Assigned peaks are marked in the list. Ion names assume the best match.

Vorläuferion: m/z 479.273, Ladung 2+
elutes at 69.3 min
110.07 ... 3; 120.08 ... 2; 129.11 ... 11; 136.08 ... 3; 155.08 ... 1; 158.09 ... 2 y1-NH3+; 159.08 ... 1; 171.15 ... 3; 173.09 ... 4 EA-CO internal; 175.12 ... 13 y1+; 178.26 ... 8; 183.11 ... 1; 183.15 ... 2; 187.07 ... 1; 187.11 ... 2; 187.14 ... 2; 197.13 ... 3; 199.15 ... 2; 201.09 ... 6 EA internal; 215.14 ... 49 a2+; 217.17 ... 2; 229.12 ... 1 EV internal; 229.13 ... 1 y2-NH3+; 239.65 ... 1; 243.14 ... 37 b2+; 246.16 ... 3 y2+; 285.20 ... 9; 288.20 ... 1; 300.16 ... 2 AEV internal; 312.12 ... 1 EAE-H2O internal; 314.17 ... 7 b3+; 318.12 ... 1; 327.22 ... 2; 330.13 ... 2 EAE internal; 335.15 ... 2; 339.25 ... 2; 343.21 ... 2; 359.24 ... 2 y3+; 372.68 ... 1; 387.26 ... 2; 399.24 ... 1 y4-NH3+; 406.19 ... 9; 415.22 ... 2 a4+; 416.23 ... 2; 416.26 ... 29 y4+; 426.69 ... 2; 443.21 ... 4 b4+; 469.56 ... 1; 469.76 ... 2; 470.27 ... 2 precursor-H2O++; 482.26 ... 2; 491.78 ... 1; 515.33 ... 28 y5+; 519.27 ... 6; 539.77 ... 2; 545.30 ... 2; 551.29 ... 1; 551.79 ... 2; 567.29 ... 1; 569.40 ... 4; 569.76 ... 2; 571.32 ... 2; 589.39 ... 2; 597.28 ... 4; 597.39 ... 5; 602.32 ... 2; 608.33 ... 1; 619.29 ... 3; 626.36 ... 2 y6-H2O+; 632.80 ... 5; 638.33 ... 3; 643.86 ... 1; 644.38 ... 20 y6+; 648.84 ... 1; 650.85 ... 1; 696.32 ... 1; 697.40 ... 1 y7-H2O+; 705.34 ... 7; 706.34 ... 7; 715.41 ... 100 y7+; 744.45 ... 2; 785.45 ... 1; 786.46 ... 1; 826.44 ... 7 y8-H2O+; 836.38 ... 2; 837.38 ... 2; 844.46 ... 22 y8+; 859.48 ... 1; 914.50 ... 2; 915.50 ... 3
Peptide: LEAEVGLAR
Confidence: near certain, 99%
Other contenders: none close
Cleavages seen: 8 of 8
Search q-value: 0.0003
Measured neutral mass: 956.531 Da
Order taken from the database: none

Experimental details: This sample is of Rhizobium etli CFN 42 origin. Sample details: strain: CFN42; material: bacteroids from root nodules; setting: symbiosis with Phaseolus vulgaris; time: 18 days post-inoculation. Cleaved with trypsin. Data were collected with HCD fragmentation on LTQ.